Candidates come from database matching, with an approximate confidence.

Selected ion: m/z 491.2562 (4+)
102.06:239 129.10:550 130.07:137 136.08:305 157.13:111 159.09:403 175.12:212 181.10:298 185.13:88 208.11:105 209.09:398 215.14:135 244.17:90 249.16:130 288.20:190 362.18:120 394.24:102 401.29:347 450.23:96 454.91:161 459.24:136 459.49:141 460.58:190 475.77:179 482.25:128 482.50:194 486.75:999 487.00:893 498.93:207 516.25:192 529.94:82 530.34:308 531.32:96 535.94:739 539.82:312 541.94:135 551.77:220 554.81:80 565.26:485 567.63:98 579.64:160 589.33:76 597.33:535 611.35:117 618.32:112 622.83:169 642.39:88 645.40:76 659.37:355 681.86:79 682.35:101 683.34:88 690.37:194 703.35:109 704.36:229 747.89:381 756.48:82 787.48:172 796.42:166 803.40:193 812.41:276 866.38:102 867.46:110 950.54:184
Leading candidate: QPIEDWDKYKEELIR
Estimated confidence: 0.99
Monoisotopic mass: 1960.9894 Da; Error: +3.2 ppm; Bonds covered: 14 of 14; Protein: Malic protein NAD-binding protein (Celly_1875, F0RCK1); Position in protein: 407-421; Precursor neutral mass: 1960.996 Da; Residues the ladder does not order: none
Annotated peaks:
102.06 Imm-E
136.08 Imm-Y
159.09 Imm-W
175.12 y(1)
208.11 b(2)-H2O
209.09 b(2)-NH3
288.20 y(2)
394.24 y(6)^2+
401.29 y(3)
450.23 b(4)-H2O
459.24 y(14)^4+
459.49 y(14)^4+ iso1
460.58 y(10)^3+
475.77 y(7)^2+
486.75 parent-H2O^4+
487.00 parent-NH3^4+
498.93 y(11)^3+
530.34 y(4)
539.82 y(8)^2+
541.94 y(12)^3+
565.26 b(5)-H2O
579.64 y(13)^3+
597.33 y(9)^2+
659.37 y(5)
681.86 y(10)-NH3^2+
690.37 y(10)^2+
747.89 y(11)^2+
787.48 y(6)
803.40 y(12)-H2O^2+
812.41 y(12)^2+
866.38 b(7)-H2O
950.54 y(7)

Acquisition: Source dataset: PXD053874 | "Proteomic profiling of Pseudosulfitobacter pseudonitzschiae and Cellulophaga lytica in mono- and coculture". Species in the dataset: Cellulophaga lytica and Pseudosulfitobacter pseudonitzschiae. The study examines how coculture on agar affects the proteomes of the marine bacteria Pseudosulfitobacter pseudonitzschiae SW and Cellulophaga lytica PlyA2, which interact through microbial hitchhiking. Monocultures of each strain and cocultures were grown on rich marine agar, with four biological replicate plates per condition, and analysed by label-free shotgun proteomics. Sample details: material: cells from agar colonies; medium: RMAR agar (1.2% agar). Proteins were digested with trypsin. Setup: Orbitrap Exploris 480, HCD.